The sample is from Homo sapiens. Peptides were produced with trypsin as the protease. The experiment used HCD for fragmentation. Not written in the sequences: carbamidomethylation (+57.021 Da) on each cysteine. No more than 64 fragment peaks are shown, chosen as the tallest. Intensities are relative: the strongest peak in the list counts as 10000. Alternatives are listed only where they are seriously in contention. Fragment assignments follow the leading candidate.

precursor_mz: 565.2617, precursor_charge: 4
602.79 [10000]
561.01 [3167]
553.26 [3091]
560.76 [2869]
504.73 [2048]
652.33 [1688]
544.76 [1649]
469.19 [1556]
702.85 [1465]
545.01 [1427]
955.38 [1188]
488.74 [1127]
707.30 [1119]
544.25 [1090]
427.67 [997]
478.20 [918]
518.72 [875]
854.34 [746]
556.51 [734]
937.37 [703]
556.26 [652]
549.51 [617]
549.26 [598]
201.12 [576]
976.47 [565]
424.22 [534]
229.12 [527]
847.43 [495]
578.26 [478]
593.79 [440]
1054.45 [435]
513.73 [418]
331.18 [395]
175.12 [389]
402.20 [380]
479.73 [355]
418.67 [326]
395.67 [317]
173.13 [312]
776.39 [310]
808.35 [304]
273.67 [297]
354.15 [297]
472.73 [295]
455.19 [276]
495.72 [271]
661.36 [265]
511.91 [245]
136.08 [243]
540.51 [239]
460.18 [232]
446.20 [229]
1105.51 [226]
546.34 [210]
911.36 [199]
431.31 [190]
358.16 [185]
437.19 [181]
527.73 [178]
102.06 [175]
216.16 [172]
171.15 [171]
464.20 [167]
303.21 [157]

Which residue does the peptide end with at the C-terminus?
Arginine [R].

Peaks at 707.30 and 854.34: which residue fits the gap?
Delta = 147.04; match: methionine (M) with oxidation (residue mass 147.04).

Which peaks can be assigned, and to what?
- 602.79: y10++
- 561.01: parent-NH3++++
- 553.26: y9++
- 560.76: parent-H2O++++
- 652.33: y11++
- 469.19: b7-H2O++
- 702.85: y12++
- 955.38: b7+
- 488.74: y8++
- 707.30: b5+
- 544.25: y9-H2O++
- 427.67: b6++
- 478.20: b7++
- 518.72: b8-H2O++
- 854.34: b6+
- 937.37: b7-H2O+
- 549.51: parent-CH4SO++++ 13C
- 549.26: parent-CH4SO++++
- 201.12: TV internal
- 976.47: y8+
- 424.22: y7++
- 229.12: VE internal
- 847.43: y7+
- 578.26: b4+
- 593.79: y10-H2O++
- 1054.45: b8+
- 331.18: y5++
- 175.12: y1+
- 402.20: y10+++
- 479.73: y8-H2O++
- 418.67: b6-H2O++
- 173.13: TV-CO internal
- 776.39: y6+
- 273.67: y4++
- 354.15: b5++
- 661.36: y5+
- 136.08: immonium Y
- 1105.51: y9+
- 546.34: y4+
- 431.31: y3+
- 358.16: VEE internal
- 527.73: b8++
- 102.06: immonium E
- 216.16: y3++
- 303.21: y2+

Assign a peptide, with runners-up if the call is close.
YREEEM[Oxidation]TVVEEADDDKKR
P(correct): 99%

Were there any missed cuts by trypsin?
The sequence shows 3: after R2, K16 and K17.

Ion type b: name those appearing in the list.
b4, b5, b6, b7 and b8.